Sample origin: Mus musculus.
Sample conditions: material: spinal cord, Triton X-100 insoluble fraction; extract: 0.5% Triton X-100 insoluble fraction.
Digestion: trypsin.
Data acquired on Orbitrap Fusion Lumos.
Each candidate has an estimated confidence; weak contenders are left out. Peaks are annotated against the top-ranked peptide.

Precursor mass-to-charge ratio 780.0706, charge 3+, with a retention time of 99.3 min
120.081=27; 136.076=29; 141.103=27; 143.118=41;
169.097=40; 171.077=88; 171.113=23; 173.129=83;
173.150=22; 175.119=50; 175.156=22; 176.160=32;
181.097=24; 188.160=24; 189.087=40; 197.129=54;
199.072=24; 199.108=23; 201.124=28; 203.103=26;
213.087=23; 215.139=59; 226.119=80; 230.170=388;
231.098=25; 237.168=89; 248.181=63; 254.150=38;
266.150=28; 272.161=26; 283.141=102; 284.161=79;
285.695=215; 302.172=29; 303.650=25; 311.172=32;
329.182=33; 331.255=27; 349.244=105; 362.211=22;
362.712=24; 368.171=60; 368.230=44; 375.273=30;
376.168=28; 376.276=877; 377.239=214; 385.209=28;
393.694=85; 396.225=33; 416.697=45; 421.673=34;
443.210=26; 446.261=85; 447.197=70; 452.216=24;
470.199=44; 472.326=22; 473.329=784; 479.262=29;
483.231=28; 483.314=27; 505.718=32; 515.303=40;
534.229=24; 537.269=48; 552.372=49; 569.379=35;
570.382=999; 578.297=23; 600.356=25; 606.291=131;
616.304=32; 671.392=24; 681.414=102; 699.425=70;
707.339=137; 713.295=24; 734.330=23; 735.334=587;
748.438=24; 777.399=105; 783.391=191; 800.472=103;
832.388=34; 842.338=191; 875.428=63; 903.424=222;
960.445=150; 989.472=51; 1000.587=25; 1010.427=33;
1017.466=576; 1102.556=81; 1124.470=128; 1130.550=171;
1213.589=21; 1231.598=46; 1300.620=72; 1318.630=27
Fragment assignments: no ion series assigned
Best candidate: not identified